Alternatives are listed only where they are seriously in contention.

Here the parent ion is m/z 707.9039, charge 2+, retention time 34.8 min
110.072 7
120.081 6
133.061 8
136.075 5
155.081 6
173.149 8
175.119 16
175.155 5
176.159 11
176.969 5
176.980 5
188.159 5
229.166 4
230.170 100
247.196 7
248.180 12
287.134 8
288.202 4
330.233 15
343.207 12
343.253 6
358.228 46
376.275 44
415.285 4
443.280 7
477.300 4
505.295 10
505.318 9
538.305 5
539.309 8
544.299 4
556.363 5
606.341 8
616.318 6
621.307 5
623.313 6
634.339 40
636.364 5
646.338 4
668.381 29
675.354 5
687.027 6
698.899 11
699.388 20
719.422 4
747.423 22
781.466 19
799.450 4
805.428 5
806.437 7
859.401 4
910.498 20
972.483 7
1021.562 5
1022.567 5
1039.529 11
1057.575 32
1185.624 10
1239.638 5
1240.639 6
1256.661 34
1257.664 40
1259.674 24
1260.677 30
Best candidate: (tmt)-QFEIYEK(tmt)
Chance of being right: 99%
Mods: a TMT 6/10/11-plex tag on the N-terminus and a TMT 6/10/11-plex tag on K7 | Chemical formula: C61[13C]8H105N11[15N]2O18 | Theoretical neutral mass: 1413.7910 Da | Precursor mass error: +1.6 ppm | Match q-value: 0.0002 | Protein: Crp/Fnr family transcriptional regulator (DQK91_05320, A0A6P1ZLU0) | Residues: 18-24 | Organism: Oceanidesulfovibrio marinus
Interpreted peaks:
| m/z | ion |
|---|---|
| 376.28 | y1 |
| 505.32 | y2 |
| 668.38 | y3 |
| 781.47 | y4 |
| 1057.58 | y6 |
| 358.23 | b1 |
| 505.30 | b2 |
| 634.34 | b3 |
| 747.42 | b4 |
| 1039.53 | b6 |
| 330.23 | a1 |
| 477.30 | a2 |
| 606.34 | a3 |
| 698.90 | p-H2O^2+ |
| 699.39 | p-NH3^2+ |
| 120.08 | F immonium |
| 136.08 | Y immonium |
| 230.17 | intact tag |

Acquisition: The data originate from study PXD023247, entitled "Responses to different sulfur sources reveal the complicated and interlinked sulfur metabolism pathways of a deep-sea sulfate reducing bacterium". Taxonomy: Oceanidesulfovibrio marinus. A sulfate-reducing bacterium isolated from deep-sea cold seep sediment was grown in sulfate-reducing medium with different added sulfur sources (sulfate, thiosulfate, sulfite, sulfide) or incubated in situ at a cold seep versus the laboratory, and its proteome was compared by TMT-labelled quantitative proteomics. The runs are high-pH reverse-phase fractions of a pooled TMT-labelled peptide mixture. Conditions of this sample: run type: fraction series; strain: CS1; material: cells. Protease used: trypsin. Fragmentation was carried out by HCD, with Q Exactive Plus as the instrument.